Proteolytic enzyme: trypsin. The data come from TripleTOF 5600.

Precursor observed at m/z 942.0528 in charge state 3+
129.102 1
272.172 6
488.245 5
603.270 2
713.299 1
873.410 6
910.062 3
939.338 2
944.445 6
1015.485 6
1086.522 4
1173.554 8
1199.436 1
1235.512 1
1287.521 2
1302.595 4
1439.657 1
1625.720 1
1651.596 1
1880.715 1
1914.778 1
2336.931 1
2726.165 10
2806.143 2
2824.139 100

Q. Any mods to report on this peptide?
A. Yes; phosphorylation on S6 and carbamidomethylation on C8.

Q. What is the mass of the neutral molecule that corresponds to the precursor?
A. The expression (m/z − 1.00728) × 3 evaluates to 2823.137 Da.

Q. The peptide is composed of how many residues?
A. It contains 25 residues.

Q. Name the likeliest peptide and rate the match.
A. KQEEES(+79.97)VC(+57.02)EGEHESAAAGNVDSEPR (0.99)

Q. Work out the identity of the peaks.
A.
- precursor, 2824.14
- y12, 1173.55
- y9, 944.45
- y8, 873.41
- y2, 272.17
- y10, 1015.49
- y4, 488.25
- y13, 1302.60
- y11, 1086.52
- y5, 603.27
- b11-H3PO4, 1287.52
- y16, 1625.72
- b13, 1651.60
- b16, 1880.72
- y23-H3PO4++, 1235.51
- y14, 1439.66
- y18, 1914.78
- b21, 2336.93
- b9, 1199.44

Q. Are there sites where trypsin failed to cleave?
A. Number missed: 1, directly after K1.